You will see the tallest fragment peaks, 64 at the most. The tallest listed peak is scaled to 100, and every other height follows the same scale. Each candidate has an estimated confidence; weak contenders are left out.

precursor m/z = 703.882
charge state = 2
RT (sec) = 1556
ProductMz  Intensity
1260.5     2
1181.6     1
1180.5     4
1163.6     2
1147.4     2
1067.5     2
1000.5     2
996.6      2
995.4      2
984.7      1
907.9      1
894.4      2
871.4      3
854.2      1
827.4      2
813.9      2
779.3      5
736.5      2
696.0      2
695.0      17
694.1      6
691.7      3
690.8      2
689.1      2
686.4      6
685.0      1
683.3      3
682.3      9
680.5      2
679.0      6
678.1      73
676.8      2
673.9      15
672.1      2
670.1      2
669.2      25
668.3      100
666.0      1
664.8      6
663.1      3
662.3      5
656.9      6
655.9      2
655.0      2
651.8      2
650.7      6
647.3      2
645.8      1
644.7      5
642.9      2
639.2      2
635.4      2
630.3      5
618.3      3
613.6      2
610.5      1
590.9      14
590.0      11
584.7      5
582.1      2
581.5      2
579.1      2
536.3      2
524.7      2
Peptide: LINATDKDEFLK
Probability correct: 0.90
PTMs: none
Matched intensity: 14%
Bond coverage: 7 of 11
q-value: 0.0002
Identified fragments:
536.3,y4
779.3,y6
894.4,y7
995.4,y8
1180.5,y10
590.9,y10(2+)
647.3,y11(2+)
871.4,b8
1147.4,b10
695.0,p-18(2+)
996.6,y8+i
1181.6,y10+i

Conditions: The sample was prepared from Eubacterium limosum. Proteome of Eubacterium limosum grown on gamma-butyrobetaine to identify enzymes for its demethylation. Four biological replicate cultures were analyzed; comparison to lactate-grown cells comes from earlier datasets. Conditions of this sample: strain: ATCC 8486; genome: CP019962.1; material: cells; treatment: gamma-butyrobetaine as growth substrate; dose: 50 mM; medium: defined anaerobic low salt medium. For digestion, trypsin was used. MS used: Orbitrap Fusion. Low-resolution MS/MS; allow 0.5 m/z on fragment masses.